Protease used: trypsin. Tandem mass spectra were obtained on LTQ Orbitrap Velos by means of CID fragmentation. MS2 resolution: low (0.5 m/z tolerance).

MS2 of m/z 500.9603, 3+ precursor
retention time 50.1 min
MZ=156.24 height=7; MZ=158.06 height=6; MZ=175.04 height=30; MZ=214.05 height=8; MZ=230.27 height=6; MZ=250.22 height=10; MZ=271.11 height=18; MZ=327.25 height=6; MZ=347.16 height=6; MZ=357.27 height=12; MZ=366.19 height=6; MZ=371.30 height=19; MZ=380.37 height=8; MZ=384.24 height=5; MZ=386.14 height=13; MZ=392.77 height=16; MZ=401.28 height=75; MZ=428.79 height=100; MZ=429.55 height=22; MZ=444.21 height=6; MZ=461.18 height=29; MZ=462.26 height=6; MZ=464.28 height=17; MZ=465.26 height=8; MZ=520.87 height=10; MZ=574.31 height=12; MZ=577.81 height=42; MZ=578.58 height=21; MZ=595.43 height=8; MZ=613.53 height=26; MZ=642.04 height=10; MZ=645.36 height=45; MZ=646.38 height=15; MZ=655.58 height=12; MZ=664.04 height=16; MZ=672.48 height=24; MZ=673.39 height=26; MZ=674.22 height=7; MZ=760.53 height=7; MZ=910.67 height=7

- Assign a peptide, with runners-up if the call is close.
  (tmt)-LRLEDAINATR
Assignment confidence: 99%
Lower-ranked matches: nothing close

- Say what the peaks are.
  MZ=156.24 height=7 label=?; MZ=158.06 height=6 label=y(1)-NH3; MZ=175.04 height=30 label=y(1); MZ=214.05 height=8 label=?; MZ=230.27 height=6 label=?; MZ=250.22 height=10 label=b(2)++; MZ=271.11 height=18 label=?; MZ=327.25 height=6 label=?; MZ=347.16 height=6 label=y(3); MZ=357.27 height=12 label=?; MZ=366.19 height=6 label=?; MZ=371.30 height=19 label=b(4)++; MZ=380.37 height=8 label=?; MZ=384.24 height=5 label=?; MZ=386.14 height=13 label=?; MZ=392.77 height=16 label=?; MZ=401.28 height=75 label=?; MZ=428.79 height=100 label=b(5)++; MZ=429.55 height=22 label=?; MZ=444.21 height=6 label=y(4)-NH3; MZ=461.18 height=29 label=y(4); MZ=462.26 height=6 label=y(4) 13C; MZ=464.28 height=17 label=b(6)++; MZ=465.26 height=8 label=?; MZ=520.87 height=10 label=b(7)++; MZ=574.31 height=12 label=y(5); MZ=577.81 height=42 label=b(8)++; MZ=578.58 height=21 label=?; MZ=595.43 height=8 label=b(3)-NH3; MZ=613.53 height=26 label=b(9)++; MZ=642.04 height=10 label=?; MZ=645.36 height=45 label=y(6); MZ=646.38 height=15 label=y(6) 13C; MZ=655.58 height=12 label=?; MZ=664.04 height=16 label=b(10)++; MZ=672.48 height=24 label=?; MZ=673.39 height=26 label=?; MZ=674.22 height=7 label=?; MZ=760.53 height=7 label=y(7); MZ=910.67 height=7 label=?

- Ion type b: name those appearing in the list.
  b2, b4, b5, b6, b7, b8, b9 and b10.